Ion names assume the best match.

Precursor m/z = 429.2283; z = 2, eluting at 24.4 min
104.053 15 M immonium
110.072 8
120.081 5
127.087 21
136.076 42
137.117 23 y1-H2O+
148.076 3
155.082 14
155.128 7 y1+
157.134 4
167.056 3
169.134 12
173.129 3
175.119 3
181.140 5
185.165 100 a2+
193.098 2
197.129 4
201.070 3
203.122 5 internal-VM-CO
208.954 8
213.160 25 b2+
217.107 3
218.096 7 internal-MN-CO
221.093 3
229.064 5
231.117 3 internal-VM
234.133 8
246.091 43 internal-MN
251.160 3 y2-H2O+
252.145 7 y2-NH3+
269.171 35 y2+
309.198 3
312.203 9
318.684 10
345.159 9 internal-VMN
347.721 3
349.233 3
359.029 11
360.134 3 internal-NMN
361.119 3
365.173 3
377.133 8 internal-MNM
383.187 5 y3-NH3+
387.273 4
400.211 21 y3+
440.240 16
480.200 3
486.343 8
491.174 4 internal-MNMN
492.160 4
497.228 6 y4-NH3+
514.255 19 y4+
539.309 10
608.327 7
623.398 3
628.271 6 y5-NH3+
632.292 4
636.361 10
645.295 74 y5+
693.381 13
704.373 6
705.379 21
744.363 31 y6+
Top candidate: IVMNMNK[Label:13C(6)15N(2)]
Est. probability: 99%
Modified residues: a heavy SILAC label on K7
Formula: C29[13C]6H64N8[15N]2O10S2
Theoretical neutral mass: 856.4390 Da
Mass error: +3.5 ppm
Bonds covered: 6 of 6
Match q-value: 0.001
Protein: Very-long-chain 3-oxoacyl-CoA reductase (HSD17B12, Q53GQ0)
Position in protein: 293-299
Stretches of unproven order: none

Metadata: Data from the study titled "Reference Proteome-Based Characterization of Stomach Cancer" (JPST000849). Species sampled: Homo sapiens. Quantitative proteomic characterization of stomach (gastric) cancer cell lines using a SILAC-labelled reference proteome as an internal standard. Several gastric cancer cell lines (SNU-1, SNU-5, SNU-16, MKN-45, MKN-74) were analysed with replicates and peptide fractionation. The sample: strain: MKN-74; material: cells; health: stomach cancer; fraction: fraction 7. Proteins were digested with trypsin. The fragmentation method was HCD, and the measurements were made on Q Exactive.